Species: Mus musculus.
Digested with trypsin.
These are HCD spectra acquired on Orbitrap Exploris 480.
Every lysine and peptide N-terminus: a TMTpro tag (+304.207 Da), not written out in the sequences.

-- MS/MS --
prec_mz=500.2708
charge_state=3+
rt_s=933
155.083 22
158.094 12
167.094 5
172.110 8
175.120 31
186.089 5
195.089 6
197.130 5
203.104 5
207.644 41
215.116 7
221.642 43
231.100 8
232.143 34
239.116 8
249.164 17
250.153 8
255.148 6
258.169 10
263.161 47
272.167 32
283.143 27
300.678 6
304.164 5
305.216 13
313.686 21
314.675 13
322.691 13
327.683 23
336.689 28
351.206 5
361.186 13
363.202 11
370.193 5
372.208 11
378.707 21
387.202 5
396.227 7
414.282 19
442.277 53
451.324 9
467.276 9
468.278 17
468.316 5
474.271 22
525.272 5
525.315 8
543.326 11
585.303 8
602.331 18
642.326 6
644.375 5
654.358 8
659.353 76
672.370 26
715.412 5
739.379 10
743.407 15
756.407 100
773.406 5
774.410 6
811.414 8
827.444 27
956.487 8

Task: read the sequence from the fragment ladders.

With a charge of 3+, the precursor at m/z 500.2708 amounts to 1497.791 Da as a neutral molecule.

y ladder (C-terminus first), start = water + proton (19.018):
y1 175.120: +156.102 = R
y2 232.143: +57.023 = G
y3 361.186: +129.043 = E
y4 474.271: +113.085 = L/I
y5 602.331: +128.060 = Q
y6 659.353: +57.022 = G
y7 756.407: +97.054 = P
y8 827.444: +71.037 = A
y9 956.487: +129.043 = E
Last y ion to MH+: 542.31 = a gap (could be H + T, after taking off the terminal +304.21, in either order)

b ladder, starting at 1.007 for a proton, read from the N-terminus:
b1 442.277: +441.270 = H with the terminal +304.21
b2 543.326: +101.049 = T
b3 672.370: +129.044 = E
b4 743.407: +71.037 = A

Record: peptide HTEAPGQLEGR, matched; mass 1497.786 Da, calculated. Note that the steps do not separate L from I.

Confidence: very likely, 90%
Peak labels:
- internal PG, 155.08
- y1-NH3, 158.09
- y1, 175.12
- internal GQ, 186.09
- internal TE-CO, 203.10
- y2-NH3, 215.12
- b1++, 221.64
- internal TE, 231.10
- y2, 232.14
- b2-H2O++, 263.16
- b2++, 272.17
- internal PGQ, 283.14
- cleaved tag, 305.22
- b3-H2O++, 327.68
- b3++, 336.69
- y3, 361.19
- b4-H2O++, 363.20
- y7-NH3++, 370.19
- b4++, 372.21
- y7++, 378.71
- internal PGQL, 396.23
- a1, 414.28
- b1, 442.28
- y4, 474.27
- internal PGQLE, 525.27
- b2-H2O, 525.32
- b2, 543.33
- y5-NH3, 585.30
- y5, 602.33
- y6-NH3, 642.33
- a3, 644.38
- b3-H2O, 654.36
- y6, 659.35
- b3, 672.37
- a4, 715.41
- y7-NH3, 739.38
- b4, 743.41
- y7, 756.41
- y8, 827.44
- y9, 956.49